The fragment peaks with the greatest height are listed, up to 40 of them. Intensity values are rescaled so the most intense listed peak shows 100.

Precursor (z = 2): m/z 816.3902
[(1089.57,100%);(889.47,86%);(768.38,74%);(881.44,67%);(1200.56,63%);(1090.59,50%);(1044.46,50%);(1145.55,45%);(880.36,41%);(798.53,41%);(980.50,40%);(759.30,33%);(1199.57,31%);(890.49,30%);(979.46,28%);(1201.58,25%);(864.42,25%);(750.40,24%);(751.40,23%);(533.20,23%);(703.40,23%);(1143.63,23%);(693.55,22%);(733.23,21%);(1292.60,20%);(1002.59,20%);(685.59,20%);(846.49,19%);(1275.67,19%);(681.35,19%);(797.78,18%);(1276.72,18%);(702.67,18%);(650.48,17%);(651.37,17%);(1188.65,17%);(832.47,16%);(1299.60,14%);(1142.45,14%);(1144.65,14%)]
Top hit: GGPQFTYISLDDYR [very strong]
Formula: C74H106N18O24; Error: +1.9 ppm; Share of listed intensity explained: 31%; Backbone bonds with an ion: 7 of 13; Residues whose order the peaks leave open: P3-Q4, L10-R14
Matched peaks:
mz,ion
681.35,y5
733.23,b7-H2O
750.40,y6-H2O or y12-H2O^2
759.30,y12^2
768.38,y6
846.49,b8-H2O
864.42,b8
881.44,y7
1044.46,y8
1145.55,y9
1292.60,y10

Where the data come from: Proteins were digested with trypsin. Tandem mass spectra were obtained on LTQ Orbitrap Velos by means of CID fragmentation. The fragment scans are low resolution (about ±0.5 m/z).